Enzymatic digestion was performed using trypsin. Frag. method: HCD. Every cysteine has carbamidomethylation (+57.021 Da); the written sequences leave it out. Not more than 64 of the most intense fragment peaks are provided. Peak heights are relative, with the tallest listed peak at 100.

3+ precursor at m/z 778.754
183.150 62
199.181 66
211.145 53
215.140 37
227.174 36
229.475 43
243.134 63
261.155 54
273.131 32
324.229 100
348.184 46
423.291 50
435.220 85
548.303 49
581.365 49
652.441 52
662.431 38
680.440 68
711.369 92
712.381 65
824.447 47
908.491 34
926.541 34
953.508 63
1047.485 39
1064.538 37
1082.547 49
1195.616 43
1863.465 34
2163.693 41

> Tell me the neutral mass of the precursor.
In daltons, 2333.240, from (m/z − 1.00728) × 3.

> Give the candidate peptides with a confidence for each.
IIENLETLVNLEELYLSSNK - high

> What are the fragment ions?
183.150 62 none
199.181 66 a2
211.145 53 none
215.140 37 internal TL
227.174 36 b2
229.475 43 none
243.134 63 internal IE
261.155 54 y2
273.131 32 none
324.229 100 none
348.184 46 y3
423.291 50 none
435.220 85 y4
548.303 49 y5
581.365 49 none
652.441 52 none
662.431 38 none
680.440 68 none
711.369 92 y6
712.381 65 b6
824.447 47 y7
908.491 34 b8-H2O
926.541 34 none
953.508 63 y8
1047.485 39 none
1064.538 37 y9-H2O
1082.547 49 y9
1195.616 43 y10
1863.465 34 none
2163.693 41 none

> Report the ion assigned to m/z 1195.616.
The peak at m/z 1195.616 comes from y10, that is, the last 10 residues (LEELYLSSNK), charge 1+.

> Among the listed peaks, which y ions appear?
y2, y3, y4, y5, y6, y7, y8, y9 and y10.

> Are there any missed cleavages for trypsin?
Zero missed sites.

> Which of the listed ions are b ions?
b2 and b6.